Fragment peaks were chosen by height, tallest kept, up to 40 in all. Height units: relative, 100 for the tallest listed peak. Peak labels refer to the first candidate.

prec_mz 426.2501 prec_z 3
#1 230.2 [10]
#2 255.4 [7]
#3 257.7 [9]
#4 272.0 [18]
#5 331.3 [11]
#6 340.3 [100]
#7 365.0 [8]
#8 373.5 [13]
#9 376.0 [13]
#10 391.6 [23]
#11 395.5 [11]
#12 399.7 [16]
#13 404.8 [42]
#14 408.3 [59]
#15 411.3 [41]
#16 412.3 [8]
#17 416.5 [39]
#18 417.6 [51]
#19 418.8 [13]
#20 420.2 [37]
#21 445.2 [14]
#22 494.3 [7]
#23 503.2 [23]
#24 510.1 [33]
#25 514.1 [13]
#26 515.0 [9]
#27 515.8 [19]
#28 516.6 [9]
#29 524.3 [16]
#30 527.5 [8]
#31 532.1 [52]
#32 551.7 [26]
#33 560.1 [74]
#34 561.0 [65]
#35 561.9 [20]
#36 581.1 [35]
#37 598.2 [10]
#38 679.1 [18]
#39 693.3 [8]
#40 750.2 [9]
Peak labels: 272.0 = y2, 598.2 = y5, 373.5 = y6++, 445.2 = b2, 532.1 = b3, 679.1 = b4, 340.3 = b4++, 750.2 = b5, 376.0 = b5++, 503.2 = b7++, 551.7 = b8++, 514.1 = b3-H2O, 331.3 = b4-H2O++, 494.3 = b7-H2O++, 416.5 = y7++ or b6-H2O++, 420.2 = precursor-H2O+++
Assignment: (tmt)-SQSFAVRPR - very strong
Elemental formula: C53[13C]4H94N17[15N]O15; Monoisotopic mass: 1275.7251 Da; Bond coverage: 6 of 8; Source protein: Caskin-1 (Caskin1, Q6P9K8); Species: Mus musculus; Neutral mass: 1275.728 Da

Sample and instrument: This sample is of Mus musculus origin. The enzyme used for digestion was trypsin. Fragmentation technique: CID. Fragment m/z values are accurate only to about 0.5.